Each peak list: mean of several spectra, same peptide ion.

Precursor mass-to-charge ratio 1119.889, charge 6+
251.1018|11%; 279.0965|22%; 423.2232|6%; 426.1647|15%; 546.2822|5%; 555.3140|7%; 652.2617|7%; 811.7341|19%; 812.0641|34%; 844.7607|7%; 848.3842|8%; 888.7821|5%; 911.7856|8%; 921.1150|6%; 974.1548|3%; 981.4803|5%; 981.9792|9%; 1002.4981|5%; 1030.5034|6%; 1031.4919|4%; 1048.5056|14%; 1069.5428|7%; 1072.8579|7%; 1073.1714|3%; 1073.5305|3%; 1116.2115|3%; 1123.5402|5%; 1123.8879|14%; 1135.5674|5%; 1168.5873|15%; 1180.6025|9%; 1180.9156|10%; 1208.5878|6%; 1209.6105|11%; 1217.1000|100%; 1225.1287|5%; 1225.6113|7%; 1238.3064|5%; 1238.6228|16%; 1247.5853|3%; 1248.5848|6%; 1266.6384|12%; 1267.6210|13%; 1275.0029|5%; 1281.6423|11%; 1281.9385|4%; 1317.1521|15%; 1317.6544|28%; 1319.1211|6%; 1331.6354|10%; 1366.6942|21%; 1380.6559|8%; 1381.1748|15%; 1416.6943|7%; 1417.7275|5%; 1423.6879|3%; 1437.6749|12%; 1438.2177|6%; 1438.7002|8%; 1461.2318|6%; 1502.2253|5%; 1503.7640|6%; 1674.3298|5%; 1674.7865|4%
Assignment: DYFPEPVTVSWN[+0.9840]SGALTSGVHTFPAVLQSSGLYSLSSVVTVPSSSLGTQTYIC[+57.0215]NVNHKPSNTK, 75%; or DYFPEPVTVSWNSGALTSGVHTFPAVLQ[+0.9840]SSGLYSLSSVVTVPSSSLGTQTYIC[+57.0215]NVNHKPSNTK, 15%
Too few site-determining ions to place the modification firmly.
Explained peaks (top candidate): 1217.1000 [y22++]; 812.0641 [y22+++ isotope]; 1317.6544 [y24++ isotope]; 279.0965 [b2]; 1366.6942 [y25++]; 811.7341 [y22+++]; 1238.6228 [y35+++ isotope]; 1381.1748 [b26++]; 1168.5873 [y21++]; 1317.1521 [y24++]; 426.1647 [b3]; 1048.5056 [b9]; 1266.6384 [y23++]; 1437.6749 [b27++]; 251.1018 [a2]; 1331.6354 [b25++]; 981.9792 [y17++ isotope]; 848.3842 [b7]; 844.7607 [y23+++]; 652.2617 [b5]; 1208.5878 [y22-NH3++]; 1030.5034 [b9-H2O]; 423.2232 [internal PEPV]; 1238.3064 [y35+++]; 981.4803 [y17++]; 1123.5402 [b21++]; 1002.4981 [y28+++]; 546.2822 [y5]; 1031.4919 [b9-H2O isotope]; 1073.5305 [y61^6]; 1247.5853 [b23++]

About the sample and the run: Which fragmentation method? HCD.